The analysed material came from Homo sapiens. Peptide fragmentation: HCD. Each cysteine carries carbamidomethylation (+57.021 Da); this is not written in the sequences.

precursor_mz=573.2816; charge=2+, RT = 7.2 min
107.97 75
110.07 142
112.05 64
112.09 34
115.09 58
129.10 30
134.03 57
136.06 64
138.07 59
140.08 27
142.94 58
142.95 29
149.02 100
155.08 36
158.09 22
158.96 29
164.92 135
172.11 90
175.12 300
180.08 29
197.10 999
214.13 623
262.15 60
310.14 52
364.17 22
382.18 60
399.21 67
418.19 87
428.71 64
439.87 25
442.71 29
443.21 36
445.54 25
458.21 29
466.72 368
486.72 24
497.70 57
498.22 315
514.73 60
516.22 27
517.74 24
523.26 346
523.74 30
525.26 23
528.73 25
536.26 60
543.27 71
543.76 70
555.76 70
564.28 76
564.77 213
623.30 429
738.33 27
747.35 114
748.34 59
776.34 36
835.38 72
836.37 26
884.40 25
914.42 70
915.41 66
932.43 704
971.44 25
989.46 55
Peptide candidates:
- GRPPDSHHSR 99%
PTMs: none
Formula: C46H72N20O15
Theoretical neutral mass: 1144.5486 Da
Error: +0.0 ppm
Matched intensity: 70%
Protein match: Serine/arginine-rich splicing factor 2 (SRSF2, Q01130)
Observed mass: 1144.549 Da
Residues whose order the peaks leave open: G1-R2, P4-D5
Peak labels:
b2-NH3+: 197.10
y8+: 932.43
b2+: 214.13
y5+: 623.30
y8++: 466.72
b5+: 523.26
y1+: 175.12
parent-NH3++: 564.77
Imm-H: 110.07
b7+: 747.35
y7++: 418.19
parent-H2O++: 564.28
y7+: 835.38
y8-H2O+: 914.42
y3+: 399.21
y8-NH3+: 915.41
y4+: 536.26
y3-NH3+: 382.18
y2+: 262.15
int(PPD): 310.14
Imm-R-NH3: 112.09
b8++: 442.71
b9+: 971.44
b8+: 884.40
y1-NH3+: 158.09